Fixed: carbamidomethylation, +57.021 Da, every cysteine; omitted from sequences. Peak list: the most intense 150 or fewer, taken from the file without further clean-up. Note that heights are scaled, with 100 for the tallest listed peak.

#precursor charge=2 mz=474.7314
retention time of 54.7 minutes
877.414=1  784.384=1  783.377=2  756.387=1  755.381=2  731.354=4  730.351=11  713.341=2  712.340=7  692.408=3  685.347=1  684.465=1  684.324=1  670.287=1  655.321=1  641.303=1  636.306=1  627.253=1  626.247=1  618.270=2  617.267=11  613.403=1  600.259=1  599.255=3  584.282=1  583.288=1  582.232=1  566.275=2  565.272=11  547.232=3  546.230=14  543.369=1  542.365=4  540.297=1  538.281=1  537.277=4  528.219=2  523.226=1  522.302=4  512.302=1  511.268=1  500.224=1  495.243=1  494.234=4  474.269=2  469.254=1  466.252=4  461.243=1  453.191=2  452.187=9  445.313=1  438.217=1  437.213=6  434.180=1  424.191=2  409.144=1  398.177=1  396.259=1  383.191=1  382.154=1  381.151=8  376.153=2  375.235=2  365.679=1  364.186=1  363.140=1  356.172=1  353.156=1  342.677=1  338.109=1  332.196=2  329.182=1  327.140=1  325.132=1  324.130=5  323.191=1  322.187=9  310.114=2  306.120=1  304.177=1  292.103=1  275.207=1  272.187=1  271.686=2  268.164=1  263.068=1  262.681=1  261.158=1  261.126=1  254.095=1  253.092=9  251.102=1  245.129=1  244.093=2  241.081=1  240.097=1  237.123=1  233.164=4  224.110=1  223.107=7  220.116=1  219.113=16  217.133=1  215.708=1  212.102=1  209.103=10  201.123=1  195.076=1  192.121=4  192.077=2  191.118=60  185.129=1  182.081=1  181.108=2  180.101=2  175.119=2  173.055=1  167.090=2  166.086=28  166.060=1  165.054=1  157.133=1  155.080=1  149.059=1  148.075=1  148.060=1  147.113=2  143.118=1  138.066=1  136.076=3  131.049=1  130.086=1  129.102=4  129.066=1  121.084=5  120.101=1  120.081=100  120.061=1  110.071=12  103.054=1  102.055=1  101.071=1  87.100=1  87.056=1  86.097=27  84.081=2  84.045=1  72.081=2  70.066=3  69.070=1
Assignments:
- 166.086: y1+
- 237.123: y2+
- 546.230: y5+
- 617.267: y6+
- 730.351: y7+
- 365.679: y7++
- 877.414: y8+
- 219.113: b2+
- 332.196: b3+
- 540.297: b5+
- 655.321: b6+
- 712.340: b7+
- 783.377: b8+
- 148.075: y1-H2O+
- 528.219: y5-H2O+
- 599.255: y6-H2O+
- 383.191: b8-H2O++
- 191.118: a2+
- 755.381: a8+
- 101.071: internal GA-CO
- 129.066: internal GA
- 157.133: internal IA-CO
- 173.055: internal DG
- 181.108: internal AH-CO
- 185.129: internal IA
- 209.103: internal AH
- 233.164: internal FI-CO
- 244.093: internal DGA
- 253.092: internal HD
- 261.158: internal FI
- 310.114: internal HDG
- 322.187: internal IAH
- 324.130: internal AHD
- 381.151: internal AHDG
- 437.213: internal IAHD
- 469.254: internal FIAH
- 86.097: L/I immonium
- 110.071: H immonium
- 120.081: F immonium
- 87.100: L/I immonium isotope
- 121.084: F immonium isotope
- 167.090: y1+ isotope
- 192.121: a2+ isotope
- 220.116: b2+ isotope
- 254.095: internal HD isotope
- 323.191: internal IAH isotope
- 325.132: internal AHD isotope
- 382.154: internal AHDG isotope
- 438.217: internal IAHD isotope
- 547.232: y5+ isotope
- 600.259: y6-H2O+ isotope
- 618.270: y6+ isotope
- 713.341: b7+ isotope
- 731.354: y7+ isotope
- 756.387: a8+ isotope
- 784.384: b8+ isotope
Peptide: AFIAHDGAF (confidence 0.95)
Calculated mass: 947.4501 Da
Mass error: -2.0 ppm
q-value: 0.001
Source protein: Prolyl oligopeptidase family protein (PBR_2222, D8DWZ4)
Location: 571-579
Taxon: Segatella baroniae
Neutral mass: 947.448 Da
Specificity: one end was not made by the enzyme
Order not fixed by the main ion series: none

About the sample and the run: Species of origin: Segatella baroniae B14. Recorded for this sample: strain: B14; material: cells; medium: M2-B. The digest was prepared with trypsin. Peptides were fragmented with HCD and the spectra were recorded on Q Exactive HF.